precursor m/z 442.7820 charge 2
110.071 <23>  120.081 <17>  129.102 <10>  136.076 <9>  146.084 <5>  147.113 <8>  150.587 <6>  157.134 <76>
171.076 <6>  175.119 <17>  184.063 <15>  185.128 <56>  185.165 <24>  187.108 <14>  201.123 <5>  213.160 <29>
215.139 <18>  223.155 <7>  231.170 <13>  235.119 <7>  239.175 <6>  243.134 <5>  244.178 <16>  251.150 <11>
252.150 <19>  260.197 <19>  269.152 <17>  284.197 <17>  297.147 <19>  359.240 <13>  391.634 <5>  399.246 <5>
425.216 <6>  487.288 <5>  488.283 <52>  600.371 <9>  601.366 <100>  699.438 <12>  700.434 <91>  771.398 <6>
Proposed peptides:
#1 ALVLAQ[Deamidated]IR [95%]
Formula: C40H73N11O11 | Monoisotopic mass: 883.5491 Da | Precursor error: +0.4 ppm | Cleavages seen: 4 of 7 | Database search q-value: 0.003 | Protein match: Elongator complex protein 1 (ELP1, O95163) | Location: 723-730 | Organism: Homo sapiens | Observed mass: 883.549 Da | Order not fixed by the main ion series: A1-L2, A5-I7
Identified fragments:
157.134: a2
175.119: y1
185.128: b2
185.165: int LV-28
213.160: int LV
215.139: int Q[Deamidated]I-28
243.134: int Q[Deamidated]I
284.197: b3
488.283: y4
601.366: y5
700.434: y6

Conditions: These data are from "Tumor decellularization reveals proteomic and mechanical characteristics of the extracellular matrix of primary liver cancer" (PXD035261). The sample is from Homo sapiens. The enzyme used for digestion was trypsin. Instrument = Orbitrap Fusion Lumos; fragmentation = HCD.